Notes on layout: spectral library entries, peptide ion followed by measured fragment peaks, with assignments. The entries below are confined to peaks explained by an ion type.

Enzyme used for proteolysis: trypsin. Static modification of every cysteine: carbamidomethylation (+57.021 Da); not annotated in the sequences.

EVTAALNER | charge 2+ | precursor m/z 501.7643
72.081=0.360 (Imm-V)
74.061=0.240 (Imm-T)
84.045=0.078 (Imm-E-H2O)
86.097=1.000 (Imm-L/I)
102.055=0.184 (a1)
175.119=0.248 (y1)
201.123=0.763 (a2)
211.108=0.145 (b2-H2O)
229.118=0.226 (b2)
256.165=0.146 (int. AAL)
312.154=0.179 (b3-H2O)
337.185=0.075 (y6++)
383.192=0.139 (b4-H2O)
418.206=0.142 (y3)
531.287=0.272 (y4)
602.325=0.403 (y5)
673.355=0.165 (y6)
774.420=0.381 (y7)
Reliability: 99%

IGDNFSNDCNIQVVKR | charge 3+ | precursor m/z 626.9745
143.118=0.298 (a2)
171.112=0.541 (b2)
175.119=1.000 (y1)
303.213=0.454 (y2)
402.279=0.333 (y3)
501.348=0.332 (y4)
629.409=0.682 (y5)
666.839=0.761 (y11++)
740.360=0.296 (y12++)
797.397=0.320 (y13++)
797.902=0.350 (y13++ isotope)
883.417=0.796 (y15++)
1016.552=0.339 (y8)
Reliability: 99%

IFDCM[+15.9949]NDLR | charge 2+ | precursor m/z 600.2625
86.097=1.000 (Imm-L/I)
120.081=0.323 (Imm-F)
133.043=0.033 (Imm-C(cam))
175.119=0.132 (y1)
233.164=0.289 (a2)
261.158=0.084 (b2)
288.203=0.166 (y2)
517.275=0.043 (y4)
543.722=0.034 (y8++)
664.313=0.042 (y5)
824.333=0.077 (y6)
875.367=0.156 (y7-CH4SO)
939.364=0.182 (y7)
1022.431=0.051 (y8-CH4SO)
1086.427=0.070 (y8)
Reliability: 99%

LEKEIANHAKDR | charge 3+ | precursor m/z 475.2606
102.055=0.586 (Imm-E)
110.072=0.404 (Imm-H)
175.119=1.000 (y1)
215.139=0.922 (a2)
243.132=0.315 (b2)
394.549=0.208 (y10+++)
406.208=0.214 (y7++)
462.754=0.411 (y8++)
469.580=0.237 (p-NH3+++)
489.279=0.388 (y4)
518.262=0.598 (y9-H2O++)
527.273=0.592 (y9++)
582.806=0.224 (y10-NH3++)
591.323=0.961 (y10++)
646.832=0.121 (y11-H2O++)
647.326=0.214 (y11-NH3++)
655.838=0.261 (y11++)
656.339=0.274 (y11++ isotope)
Reliability: 99%

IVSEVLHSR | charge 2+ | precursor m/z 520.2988
72.081=0.277 (Imm-V)
84.045=0.068 (Imm-E-H2O)
86.097=1.000 (Imm-L/I)
102.055=0.113 (Imm-E)
110.072=0.086 (Imm-H)
175.119=0.177 (y1)
185.165=0.772 (a2)
213.160=0.265 (b2)
262.149=0.076 (y2)
399.210=0.114 (y3)
414.221=0.184 (y7++)
463.757=0.094 (y8++)
512.296=0.158 (y4)
611.362=0.118 (y5)
740.404=0.087 (y6)
827.436=0.652 (y7)
926.510=0.065 (y8)
Reliability: 99%

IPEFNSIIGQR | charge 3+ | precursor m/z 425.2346
101.071=0.037 (Imm-Q)
102.055=0.037 (Imm-E)
120.081=0.281 (Imm-F)
158.092=0.034 (y1-NH3)
171.113=0.036 (int. IG)
173.129=0.085 (int. SI-CO)
175.119=0.237 (y1)
183.112=0.045 (int. SI-H2O)
186.087=0.046 (int. GQ)
199.107=0.037 (int. PE-CO)
201.124=0.097 (int. SI)
227.103=0.074 (int. PE)
237.146=0.065 (y4++)
262.118=0.046 (int. FN)
303.177=0.039 (y2)
340.184=0.041 (b3)
360.199=0.585 (y3)
374.172=0.097 (int. PEF)
456.256=0.039 (y4-NH3)
473.283=1.000 (y4)
487.251=0.037 (b4)
488.212=0.102 (int. PEFN)
575.245=0.059 (int. PEFNS)
601.294=0.072 (b5)
660.337=0.041 (a6)
670.319=0.187 (b6-H2O)
688.329=0.184 (b6)
Reliability: 99%